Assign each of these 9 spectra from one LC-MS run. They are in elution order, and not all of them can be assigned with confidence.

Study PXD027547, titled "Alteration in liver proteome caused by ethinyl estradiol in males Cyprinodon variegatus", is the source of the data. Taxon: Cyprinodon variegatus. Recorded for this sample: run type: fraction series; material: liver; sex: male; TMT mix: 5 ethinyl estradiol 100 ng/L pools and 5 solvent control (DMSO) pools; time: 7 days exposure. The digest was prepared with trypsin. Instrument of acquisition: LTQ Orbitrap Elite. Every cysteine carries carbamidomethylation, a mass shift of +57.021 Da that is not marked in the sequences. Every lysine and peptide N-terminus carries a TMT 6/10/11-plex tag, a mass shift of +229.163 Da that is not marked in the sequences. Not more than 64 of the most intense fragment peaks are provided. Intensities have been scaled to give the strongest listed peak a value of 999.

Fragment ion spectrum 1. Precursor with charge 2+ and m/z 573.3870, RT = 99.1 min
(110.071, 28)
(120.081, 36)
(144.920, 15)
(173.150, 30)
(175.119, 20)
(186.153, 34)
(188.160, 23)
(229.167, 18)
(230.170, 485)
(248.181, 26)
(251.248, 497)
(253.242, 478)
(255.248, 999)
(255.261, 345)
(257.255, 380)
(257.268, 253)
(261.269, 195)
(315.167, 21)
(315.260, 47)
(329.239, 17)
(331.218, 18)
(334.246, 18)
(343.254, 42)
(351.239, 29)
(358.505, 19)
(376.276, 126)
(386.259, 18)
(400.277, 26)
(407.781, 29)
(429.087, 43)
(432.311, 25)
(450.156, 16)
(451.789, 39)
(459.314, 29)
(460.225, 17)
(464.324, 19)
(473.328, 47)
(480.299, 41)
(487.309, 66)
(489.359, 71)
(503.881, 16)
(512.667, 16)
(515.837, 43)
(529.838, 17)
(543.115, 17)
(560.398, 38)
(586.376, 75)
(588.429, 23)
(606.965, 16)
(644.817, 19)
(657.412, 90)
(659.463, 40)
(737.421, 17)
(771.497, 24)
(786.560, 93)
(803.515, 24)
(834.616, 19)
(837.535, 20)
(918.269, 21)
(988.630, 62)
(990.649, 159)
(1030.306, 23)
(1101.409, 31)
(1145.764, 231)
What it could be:
1) LGSVAIK | moderate, 75%
Neutral mass: 1144.759 Da
Fragment matches: 376.276 = y1 | 489.359 = y2 | 560.398 = y3 | 659.463 = y4 | 803.515 = y6 | 343.254 = b1 | 400.277 = b2 | 487.309 = b3 | 586.376 = b4 | 657.412 = b5 | 315.260 = a1 | 459.314 = a3 | 1145.764 = prec | 230.170 = cleaved tag

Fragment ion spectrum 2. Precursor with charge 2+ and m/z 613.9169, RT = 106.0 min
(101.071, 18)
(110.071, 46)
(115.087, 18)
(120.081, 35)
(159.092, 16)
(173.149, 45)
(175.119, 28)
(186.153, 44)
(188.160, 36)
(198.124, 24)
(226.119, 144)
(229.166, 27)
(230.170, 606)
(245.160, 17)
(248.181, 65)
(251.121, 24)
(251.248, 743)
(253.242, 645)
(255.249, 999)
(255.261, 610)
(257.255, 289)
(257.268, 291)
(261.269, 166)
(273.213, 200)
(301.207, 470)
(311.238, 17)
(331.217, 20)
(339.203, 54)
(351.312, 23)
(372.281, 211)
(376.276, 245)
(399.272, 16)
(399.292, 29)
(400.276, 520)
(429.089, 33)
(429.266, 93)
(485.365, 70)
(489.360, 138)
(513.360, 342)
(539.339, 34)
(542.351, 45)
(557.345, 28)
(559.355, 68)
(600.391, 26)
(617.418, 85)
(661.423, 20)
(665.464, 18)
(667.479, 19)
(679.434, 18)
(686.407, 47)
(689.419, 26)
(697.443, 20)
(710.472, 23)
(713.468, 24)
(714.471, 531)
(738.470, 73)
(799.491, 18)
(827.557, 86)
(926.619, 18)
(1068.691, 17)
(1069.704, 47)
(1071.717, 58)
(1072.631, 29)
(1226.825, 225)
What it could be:
1) AVLPQIK | strong, 95%
Modifications: only the fixed ones
Monoisotopic mass: 1225.8164 Da
Neutral mass: 1225.819 Da
Fragment matches: 376.276 = y1 | 489.360 = y2 | 617.418 = y3 | 714.471 = y4 | 827.557 = y5 | 926.619 = y6 | 301.207 = b1 | 400.276 = b2 | 513.360 = b3 | 738.470 = b5 | 600.391 = y3-NH3 | 697.443 = y4-NH3 | 273.213 = a1 | 372.281 = a2 | 485.365 = a3 | 710.472 = a5 | 1226.825 = prec | 339.203 = int. LPQ | 101.071 = Q immonium | 230.170 = cleaved tag

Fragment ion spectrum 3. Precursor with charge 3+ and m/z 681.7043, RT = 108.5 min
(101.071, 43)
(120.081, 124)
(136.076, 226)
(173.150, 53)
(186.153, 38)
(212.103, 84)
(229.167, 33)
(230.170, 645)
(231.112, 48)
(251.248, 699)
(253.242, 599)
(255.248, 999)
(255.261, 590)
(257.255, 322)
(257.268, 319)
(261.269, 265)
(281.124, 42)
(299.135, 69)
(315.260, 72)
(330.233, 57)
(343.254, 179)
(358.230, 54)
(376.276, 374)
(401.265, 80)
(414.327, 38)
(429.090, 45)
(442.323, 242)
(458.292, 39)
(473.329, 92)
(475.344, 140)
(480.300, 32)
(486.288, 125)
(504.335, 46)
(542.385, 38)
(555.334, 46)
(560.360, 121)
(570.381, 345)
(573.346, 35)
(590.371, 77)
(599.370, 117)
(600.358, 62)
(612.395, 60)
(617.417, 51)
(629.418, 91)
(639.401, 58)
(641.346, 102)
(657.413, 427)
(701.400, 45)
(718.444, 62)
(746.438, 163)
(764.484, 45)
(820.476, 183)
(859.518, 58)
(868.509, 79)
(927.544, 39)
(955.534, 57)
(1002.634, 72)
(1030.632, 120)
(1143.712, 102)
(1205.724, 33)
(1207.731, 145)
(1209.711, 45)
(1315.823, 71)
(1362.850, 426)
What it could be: no reliable match
Neutral mass: 2042.091 Da

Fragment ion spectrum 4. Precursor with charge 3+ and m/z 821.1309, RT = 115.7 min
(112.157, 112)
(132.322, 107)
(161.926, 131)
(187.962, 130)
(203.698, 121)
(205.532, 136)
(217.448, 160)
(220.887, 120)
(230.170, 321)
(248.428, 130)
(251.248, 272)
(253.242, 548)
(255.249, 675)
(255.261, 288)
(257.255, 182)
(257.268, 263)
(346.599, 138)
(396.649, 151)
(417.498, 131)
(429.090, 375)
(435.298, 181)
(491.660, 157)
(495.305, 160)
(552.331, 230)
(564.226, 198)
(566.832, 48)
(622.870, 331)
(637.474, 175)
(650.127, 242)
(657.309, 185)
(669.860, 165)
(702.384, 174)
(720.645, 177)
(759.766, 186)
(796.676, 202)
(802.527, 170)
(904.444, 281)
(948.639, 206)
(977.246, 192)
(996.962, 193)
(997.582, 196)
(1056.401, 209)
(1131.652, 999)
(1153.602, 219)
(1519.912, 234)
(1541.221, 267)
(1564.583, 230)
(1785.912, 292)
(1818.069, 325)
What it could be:
1) KTGQGGGSLLSLSDAVSQAAR | weak, 60%
Neutral mass: 2460.371 Da
Fragment matches: 702.384 = y7 | 904.444 = y9 | 1131.652 = b8 | 622.870 = b9++ | 230.170 = cleaved tag

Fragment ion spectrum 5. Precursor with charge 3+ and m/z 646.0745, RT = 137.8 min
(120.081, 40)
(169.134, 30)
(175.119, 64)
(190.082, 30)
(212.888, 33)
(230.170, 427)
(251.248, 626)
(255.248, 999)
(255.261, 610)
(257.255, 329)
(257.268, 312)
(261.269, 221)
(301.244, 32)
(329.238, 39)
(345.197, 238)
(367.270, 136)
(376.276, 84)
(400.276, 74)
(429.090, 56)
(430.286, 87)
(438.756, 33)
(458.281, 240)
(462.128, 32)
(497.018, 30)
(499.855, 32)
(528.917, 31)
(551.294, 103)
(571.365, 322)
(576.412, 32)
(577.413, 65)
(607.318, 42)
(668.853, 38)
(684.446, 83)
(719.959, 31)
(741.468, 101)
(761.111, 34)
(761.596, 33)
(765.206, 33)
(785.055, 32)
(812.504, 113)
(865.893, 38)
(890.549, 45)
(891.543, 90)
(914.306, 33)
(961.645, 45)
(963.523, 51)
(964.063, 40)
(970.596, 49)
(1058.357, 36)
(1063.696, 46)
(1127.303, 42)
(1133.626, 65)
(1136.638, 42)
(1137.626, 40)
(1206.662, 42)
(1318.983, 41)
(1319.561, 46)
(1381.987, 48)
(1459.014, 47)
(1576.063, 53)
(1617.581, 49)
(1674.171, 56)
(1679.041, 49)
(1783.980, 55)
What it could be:
1) DIIIQYLDKK | very strong, 98%
Modifications: only the fixed ones
Monoisotopic mass: 1935.2013 Da
Protein match: Zgc:162396 (A0A3Q2EH43)
Organism: Cyprinodon variegatus
Neutral mass: 1935.202 Da
Fragment matches: 376.276 = y1 | 367.270 = y2++ | 961.645 = y4 | 345.197 = b1 | 458.281 = b2 | 571.365 = b3 | 684.446 = b4 | 812.504 = b5 | 430.286 = a2 | 230.170 = cleaved tag

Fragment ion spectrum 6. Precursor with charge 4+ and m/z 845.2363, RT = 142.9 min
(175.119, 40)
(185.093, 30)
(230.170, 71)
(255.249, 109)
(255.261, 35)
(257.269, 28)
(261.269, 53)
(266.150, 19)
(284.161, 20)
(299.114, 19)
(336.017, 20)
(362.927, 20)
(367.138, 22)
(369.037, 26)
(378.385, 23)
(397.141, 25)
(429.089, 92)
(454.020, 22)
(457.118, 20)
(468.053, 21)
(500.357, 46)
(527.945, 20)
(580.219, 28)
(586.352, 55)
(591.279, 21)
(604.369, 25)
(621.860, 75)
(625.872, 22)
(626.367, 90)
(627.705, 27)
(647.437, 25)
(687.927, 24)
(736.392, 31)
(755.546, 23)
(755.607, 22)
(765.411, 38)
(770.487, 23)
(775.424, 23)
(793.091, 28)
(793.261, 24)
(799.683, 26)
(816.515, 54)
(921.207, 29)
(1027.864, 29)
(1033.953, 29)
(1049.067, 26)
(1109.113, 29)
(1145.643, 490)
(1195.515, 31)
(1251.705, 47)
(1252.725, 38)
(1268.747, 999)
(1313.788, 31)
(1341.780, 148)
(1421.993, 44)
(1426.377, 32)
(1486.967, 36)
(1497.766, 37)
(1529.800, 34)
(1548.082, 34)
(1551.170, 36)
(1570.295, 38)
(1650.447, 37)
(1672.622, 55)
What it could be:
1) AKPSSTDPVVPSVTLGDPPVGFRDVLLR | strong, 90%
Modifications: only the fixed ones
Monoisotopic mass: 3376.9124 Da
Neutral mass: 3376.916 Da
Fragment matches: 175.119 = y1 | 500.357 = y4 | 586.352 = y10++ | 1268.747 = y11 | 621.860 = b8++ | 1341.780 = b9 | 625.872 = y11-H2O++ | 626.367 = y11-NH3++ | 1313.788 = a9 | 185.093 = int. PS | 266.150 = int. VPS-H2O | 284.161 = int. VPS | 230.170 = cleaved tag

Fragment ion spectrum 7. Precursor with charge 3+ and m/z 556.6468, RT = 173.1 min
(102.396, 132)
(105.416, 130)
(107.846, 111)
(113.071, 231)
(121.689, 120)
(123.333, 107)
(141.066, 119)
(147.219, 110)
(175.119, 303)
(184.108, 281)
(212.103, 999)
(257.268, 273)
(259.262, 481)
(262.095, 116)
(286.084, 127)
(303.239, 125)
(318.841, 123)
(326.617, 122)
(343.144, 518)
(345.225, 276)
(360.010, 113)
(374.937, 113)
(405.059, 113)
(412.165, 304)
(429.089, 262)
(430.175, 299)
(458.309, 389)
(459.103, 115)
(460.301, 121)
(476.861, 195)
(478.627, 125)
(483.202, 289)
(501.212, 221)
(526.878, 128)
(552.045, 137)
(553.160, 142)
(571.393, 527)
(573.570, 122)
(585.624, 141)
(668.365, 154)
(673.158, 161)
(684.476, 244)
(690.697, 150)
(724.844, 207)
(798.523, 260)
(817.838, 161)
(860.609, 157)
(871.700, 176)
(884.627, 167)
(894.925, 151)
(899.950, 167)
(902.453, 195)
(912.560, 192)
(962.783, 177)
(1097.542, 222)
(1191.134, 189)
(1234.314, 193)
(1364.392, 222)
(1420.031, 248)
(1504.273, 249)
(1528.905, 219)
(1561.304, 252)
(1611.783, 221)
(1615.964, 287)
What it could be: unidentified
Neutral mass: 1666.919 Da

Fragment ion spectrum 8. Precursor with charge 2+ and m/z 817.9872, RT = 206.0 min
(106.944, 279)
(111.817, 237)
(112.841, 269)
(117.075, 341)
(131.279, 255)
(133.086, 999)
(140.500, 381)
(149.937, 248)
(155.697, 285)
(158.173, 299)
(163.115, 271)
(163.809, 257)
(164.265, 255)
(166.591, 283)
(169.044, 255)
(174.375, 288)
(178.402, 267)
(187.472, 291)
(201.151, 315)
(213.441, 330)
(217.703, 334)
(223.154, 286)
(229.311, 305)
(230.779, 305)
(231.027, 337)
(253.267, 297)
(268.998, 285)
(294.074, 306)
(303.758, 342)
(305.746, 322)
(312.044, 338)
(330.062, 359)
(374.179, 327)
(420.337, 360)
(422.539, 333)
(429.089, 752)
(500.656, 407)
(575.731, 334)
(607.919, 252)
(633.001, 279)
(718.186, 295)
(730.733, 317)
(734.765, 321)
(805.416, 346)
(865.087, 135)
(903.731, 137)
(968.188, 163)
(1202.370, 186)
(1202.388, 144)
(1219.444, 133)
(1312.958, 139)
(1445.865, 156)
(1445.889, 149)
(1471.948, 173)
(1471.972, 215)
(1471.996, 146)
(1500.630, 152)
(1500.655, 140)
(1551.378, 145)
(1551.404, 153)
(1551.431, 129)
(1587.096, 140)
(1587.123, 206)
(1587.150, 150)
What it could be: no peptide assigned
Neutral mass: 1633.960 Da

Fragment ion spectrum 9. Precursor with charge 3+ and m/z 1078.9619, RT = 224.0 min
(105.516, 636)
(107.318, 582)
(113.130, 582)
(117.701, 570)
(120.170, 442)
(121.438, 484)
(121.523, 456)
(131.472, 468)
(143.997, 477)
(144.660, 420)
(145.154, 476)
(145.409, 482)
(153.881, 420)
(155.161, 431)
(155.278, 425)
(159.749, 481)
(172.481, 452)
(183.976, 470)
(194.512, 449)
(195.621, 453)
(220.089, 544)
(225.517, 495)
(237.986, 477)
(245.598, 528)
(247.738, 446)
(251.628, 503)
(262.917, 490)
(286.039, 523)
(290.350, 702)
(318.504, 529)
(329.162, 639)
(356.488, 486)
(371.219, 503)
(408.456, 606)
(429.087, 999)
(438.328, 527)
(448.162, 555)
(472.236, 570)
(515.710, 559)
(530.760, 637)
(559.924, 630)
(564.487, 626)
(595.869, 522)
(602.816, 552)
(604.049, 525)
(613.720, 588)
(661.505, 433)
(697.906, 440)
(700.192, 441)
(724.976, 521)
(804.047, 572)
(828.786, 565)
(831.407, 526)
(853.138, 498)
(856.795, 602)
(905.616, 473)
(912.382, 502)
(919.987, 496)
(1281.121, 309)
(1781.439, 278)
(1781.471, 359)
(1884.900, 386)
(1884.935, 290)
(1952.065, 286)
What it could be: not identified
Neutral mass: 3233.864 Da